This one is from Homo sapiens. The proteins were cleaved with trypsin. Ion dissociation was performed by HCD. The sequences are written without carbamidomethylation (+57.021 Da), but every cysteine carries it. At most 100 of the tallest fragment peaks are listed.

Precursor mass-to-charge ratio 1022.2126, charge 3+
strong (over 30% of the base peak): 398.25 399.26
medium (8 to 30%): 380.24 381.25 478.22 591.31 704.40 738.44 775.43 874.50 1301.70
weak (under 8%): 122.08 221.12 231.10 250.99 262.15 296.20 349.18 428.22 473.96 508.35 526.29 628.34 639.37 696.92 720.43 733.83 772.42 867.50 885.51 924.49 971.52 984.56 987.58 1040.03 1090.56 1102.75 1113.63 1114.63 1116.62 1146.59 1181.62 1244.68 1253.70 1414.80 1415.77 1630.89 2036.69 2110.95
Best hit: TEPVVLVFVESAYSQLGQEIVAILESSR with an M+1 precursor, probability 0.90
Modified residues: none | Formula: C138H223N33O45 | Bond coverage: 18 of 27
Annotation:
- b2, 231.10
- y2, 262.15
- int PVV, 296.20
- y3, 349.18
- int LGQE, 428.22
- y4, 478.22
- int PVVLV, 508.35
- b5, 526.29
- y5, 591.31
- b6, 639.37
- y6, 704.40
- b7-H2O, 720.43
- b7, 738.44
- y7, 775.43
- b8-H2O, 867.50
- y8, 874.50
- b8, 885.51
- y9, 987.58
- b10, 1113.63
- b10 13C, 1114.63
- y10, 1116.62
- y11, 1244.68
- y12, 1301.70
- y13, 1414.80